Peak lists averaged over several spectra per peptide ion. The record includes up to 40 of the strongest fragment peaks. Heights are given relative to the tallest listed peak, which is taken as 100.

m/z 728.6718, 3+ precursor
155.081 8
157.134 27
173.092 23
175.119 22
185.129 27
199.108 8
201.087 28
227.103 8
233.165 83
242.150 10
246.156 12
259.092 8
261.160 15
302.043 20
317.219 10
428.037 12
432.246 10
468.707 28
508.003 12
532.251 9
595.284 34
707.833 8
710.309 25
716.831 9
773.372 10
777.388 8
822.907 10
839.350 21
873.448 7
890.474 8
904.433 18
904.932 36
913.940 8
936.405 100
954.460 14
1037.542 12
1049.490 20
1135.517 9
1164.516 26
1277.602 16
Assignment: FIQS[+79.9663]TLHLDIPEDYQER
Probability: 65%
Runners-up: FIQST[+79.9663]LHLDIPEDYQER [35%]
Same sequence; the site is what is uncertain.
Assignments, taking the likeliest candidate: y7 at 936.405, a2 at 233.165, y4 at 595.284, y7++ at 468.707, y9 at 1164.516, y5 at 710.309, y1 at 175.119, y6 at 839.350, y8 at 1049.490, y10 at 1277.602, b2 at 261.160, b9-H3PO4 at 1037.542, int(IQ) at 242.150, b9 at 1135.517, y11++ at 707.833, int(PE-CO) at 199.108, int(PE) at 227.103

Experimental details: This sample is of Escherichia coli origin. Ions fragmented via HCD.